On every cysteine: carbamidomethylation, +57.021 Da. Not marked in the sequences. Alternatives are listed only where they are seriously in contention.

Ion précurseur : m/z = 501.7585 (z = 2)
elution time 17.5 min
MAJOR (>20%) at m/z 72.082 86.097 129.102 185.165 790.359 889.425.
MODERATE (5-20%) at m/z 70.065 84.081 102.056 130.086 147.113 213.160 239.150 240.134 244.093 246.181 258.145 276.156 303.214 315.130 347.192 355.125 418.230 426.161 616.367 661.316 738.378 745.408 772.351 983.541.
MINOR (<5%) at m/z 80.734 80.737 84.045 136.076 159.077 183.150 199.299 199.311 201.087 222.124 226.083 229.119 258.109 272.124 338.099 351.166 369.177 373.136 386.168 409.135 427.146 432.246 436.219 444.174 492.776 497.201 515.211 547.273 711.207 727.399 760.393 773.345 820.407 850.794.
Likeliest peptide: IVENEAAEK 99%
PTMs: none
Chemical formula: C42H71N11O17
Monoisotopic mass: 1001.5029 Da
Backbone bonds with an ion: 8 of 8
From protein: Tetratricopeptide repeat protein (FUT82_13950, A0A0B7GUY7)
Protein positions: 125-133
Measured neutral mass: 1001.502 Da
Fragment assignments:
72.082 → Imm-V
84.045 → Imm-E-18
84.081 → Imm-K-17
86.097 → Imm-L/I
102.056 → Imm-E
129.102 → y1-18
130.086 → y1-17
147.113 → y1
185.165 → a2
201.087 → int. EA
213.160 → b2
226.083 → int. EN-18
229.119 → int. VE
244.093 → int. EN
258.145 → y2-18
272.124 → int. EAA
276.156 → y2
315.130 → int. NEA
347.192 → y3
355.125 → int. ENE-18
373.136 → int. ENE
386.168 → int. NEAA
418.230 → y4
444.174 → int. ENEA
547.273 → y5
661.316 → y6
772.351 → y7-18
790.359 → y7
889.425 → y8

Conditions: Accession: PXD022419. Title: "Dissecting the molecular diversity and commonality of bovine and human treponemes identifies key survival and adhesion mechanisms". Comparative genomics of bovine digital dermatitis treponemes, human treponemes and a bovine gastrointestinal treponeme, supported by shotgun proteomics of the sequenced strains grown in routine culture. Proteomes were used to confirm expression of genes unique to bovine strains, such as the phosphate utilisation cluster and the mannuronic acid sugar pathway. Recorded for this sample: organism: Treponema phagedenis; material: cell pellet. Protein cleavage by trypsin. Measured on Q Exactive.